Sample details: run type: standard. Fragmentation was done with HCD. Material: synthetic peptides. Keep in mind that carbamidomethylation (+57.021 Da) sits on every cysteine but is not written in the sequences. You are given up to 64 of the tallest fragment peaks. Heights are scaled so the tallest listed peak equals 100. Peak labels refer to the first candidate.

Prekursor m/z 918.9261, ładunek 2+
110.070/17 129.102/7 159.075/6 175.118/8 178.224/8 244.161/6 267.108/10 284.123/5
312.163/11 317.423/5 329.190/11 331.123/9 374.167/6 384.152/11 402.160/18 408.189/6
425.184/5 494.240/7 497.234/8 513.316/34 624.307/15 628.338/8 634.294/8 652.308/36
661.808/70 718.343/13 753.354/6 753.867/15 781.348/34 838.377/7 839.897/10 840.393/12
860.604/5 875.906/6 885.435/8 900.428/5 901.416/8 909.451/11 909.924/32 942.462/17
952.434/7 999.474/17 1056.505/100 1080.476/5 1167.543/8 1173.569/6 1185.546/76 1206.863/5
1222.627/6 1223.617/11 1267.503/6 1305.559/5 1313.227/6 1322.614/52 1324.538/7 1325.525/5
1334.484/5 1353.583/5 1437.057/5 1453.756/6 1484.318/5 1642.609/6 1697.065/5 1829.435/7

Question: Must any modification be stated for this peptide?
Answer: Nope.

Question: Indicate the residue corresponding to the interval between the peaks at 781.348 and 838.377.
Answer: The gap equals 57.029 and corresponds to glycine (G), which has a residue mass of 57.021.

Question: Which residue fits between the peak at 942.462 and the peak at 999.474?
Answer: The peaks are 57.012 apart, matching glycine (G) with residue mass 57.021.

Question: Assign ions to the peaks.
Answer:
175.12 → y1 +R
329.19 → y3 +GP
513.32 → y5 +AL
628.34 → y6 +D
885.44 → y9 +GAE
942.46 → y10 +G
999.47 → y11 +G
1056.51 → y12 +G
1185.55 → y13 +E
1322.61 → y14 +H
661.81 → y14 2+
718.34 → y15 2+ +L
753.87 → y16 2+ +A
839.90 → y18 2+ +GD
159.08 → b2 +SA
331.12 → b4 +GD
402.16 → b5 +A
652.31 → b7 +LH
781.35 → b8 +E
838.38 → b9 +G
1080.48 → b13
1324.54 → b15 +ED
312.16 → y3-NH3
1167.54 → y13-H2O
1305.56 → y14-NH3
384.15 → b5-H2O
497.23 → b6-H2O
634.29 → b7-H2O
374.17 → a5
624.31 → a7
753.35 → a8
909.92 → p-H2O 2+
267.11 → HE internal
110.07 → imm H
840.39 → y18 2+ M+1

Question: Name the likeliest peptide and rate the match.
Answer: SAGDALHEGGGGAEDALGPR
ID confidence: 0.99

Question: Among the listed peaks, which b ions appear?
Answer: b2, b4, b5, b7, b8, b9, b13 and b15.

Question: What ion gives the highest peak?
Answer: The peak at m/z 1056.505 is the ion y12, which here means the last 12 residues (GGGGAEDALGPR), charge 1+.

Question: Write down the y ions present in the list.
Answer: y1, y3, y5, y6, y9, y10, y11, y12, y13, y14, y15, y16 and y18.